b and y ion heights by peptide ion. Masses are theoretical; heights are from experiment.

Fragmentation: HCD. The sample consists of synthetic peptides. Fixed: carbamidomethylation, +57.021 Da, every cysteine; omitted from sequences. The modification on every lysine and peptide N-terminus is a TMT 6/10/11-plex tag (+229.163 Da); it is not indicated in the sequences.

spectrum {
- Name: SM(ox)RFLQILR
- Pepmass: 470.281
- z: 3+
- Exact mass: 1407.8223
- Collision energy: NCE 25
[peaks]
175.119: 100.0 (y1)
265.176: 4.0 (y4(2+))
288.203: 10.0 (y2)
310.673: 40.0 (b3(2+))
317.202: 2.0 (b1)
321.719: 5.0 (y5(2+))
384.207: 3.0 (b4(2+))
395.253: 4.0 (y6(2+))
401.287: 22.0 (y3)
440.749: 5.0 (b5(2+))
504.779: 29.0 (b6(2+))
529.346: 51.0 (y4)
546.821: 3.0 (y8(2+))
561.321: 54.0 (b7(2+))
617.863: 82.0 (b8(2+))
642.430: 20.0 (y5)
789.498: 24.0 (y6)
}

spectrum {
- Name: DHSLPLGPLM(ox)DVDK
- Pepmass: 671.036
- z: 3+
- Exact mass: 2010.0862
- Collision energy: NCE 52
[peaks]
241.632: 33.0 (b2(2+))
285.148: 27.0 (b3(2+))
341.690: 5.0 (b4(2+))
345.197: 100.0 (b1)
376.276: 75.0 (y1)
390.216: 1.0 (b5(2+))
482.256: 59.0 (b2)
483.262: 13.0 (y6(2+))
491.303: 26.0 (y2)
569.288: 69.0 (b3)
590.371: 14.0 (y3)
682.372: 22.0 (b4)
705.398: 9.0 (y4)
779.425: 3.0 (b5)
}

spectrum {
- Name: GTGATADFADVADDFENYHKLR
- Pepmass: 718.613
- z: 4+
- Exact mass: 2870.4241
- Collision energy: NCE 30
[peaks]
175.119: 3.9 (y1)
288.203: 1.3 (y2)
391.764: 1.3 (y4(2+))
445.261: 2.6 (b3)
516.298: 18.2 (b4)
530.317: 5.2 (y6(2+))
594.838: 2.6 (y7(2+))
617.346: 18.2 (b5)
668.372: 16.9 (y8(2+))
688.383: 14.3 (b6)
725.886: 18.2 (y9(2+))
783.399: 42.8 (y10(2+))
803.410: 84.4 (b7)
818.918: 100.0 (y11(2+))
868.452: 33.8 (y12(2+))
925.965: 66.2 (y13(2+))
950.478: 7.8 (b8)
961.484: 37.7 (y14(2+))
1021.515: 3.9 (b9)
1035.018: 7.8 (y15(2+))
1059.626: 1.3 (y6)
1092.532: 6.5 (y16(2+))
1128.050: 1.3 (y17(2+))
1136.542: 19.5 (b10)
}

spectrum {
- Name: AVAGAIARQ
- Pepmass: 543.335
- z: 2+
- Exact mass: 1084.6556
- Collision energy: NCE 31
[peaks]
147.076: 22.0 (y1)
301.207: 35.0 (b1)
303.178: 3.0 (y2)
374.215: 5.0 (y3)
400.276: 31.0 (b2)
470.301: 100.0 (b8(2+))
471.313: 18.0 (b3)
487.299: 6.0 (y4)
528.334: 17.0 (b4)
558.336: 5.0 (y5)
599.371: 77.0 (b5)
615.357: 24.0 (y6)
686.394: 53.0 (y7)
712.456: 63.0 (b6)
783.493: 41.0 (b7)
785.463: 59.0 (y8)
}

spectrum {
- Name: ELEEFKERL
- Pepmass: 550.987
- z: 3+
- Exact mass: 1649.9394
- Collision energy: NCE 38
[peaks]
288.203: 66.7 (y2)
359.213: 50.0 (b1)
461.290: 66.7 (y5(2+))
472.297: 50.0 (b2)
525.811: 66.7 (y6(2+))
590.332: 33.3 (y7(2+))
601.339: 83.3 (b3)
617.858: 100.0 (b6(2+))
646.874: 50.0 (y8(2+))
682.379: 100.0 (b7(2+))
730.382: 66.7 (b4)
}

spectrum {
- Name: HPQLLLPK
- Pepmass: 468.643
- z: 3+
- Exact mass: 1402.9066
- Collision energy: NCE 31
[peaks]
237.168: 15.0 (y2(2+))
296.674: 53.0 (b3(2+))
353.216: 65.0 (b4(2+))
367.229: 21.0 (b1)
376.276: 14.0 (y1)
409.758: 9.0 (b5(2+))
464.282: 1.0 (b2)
473.328: 100.0 (y2)
586.413: 14.0 (y3)
592.340: 13.0 (b3)
699.497: 6.0 (y4)
705.424: 14.0 (b4)
812.581: 3.0 (y5)
818.509: 12.0 (b5)
931.593: 3.0 (b6)
}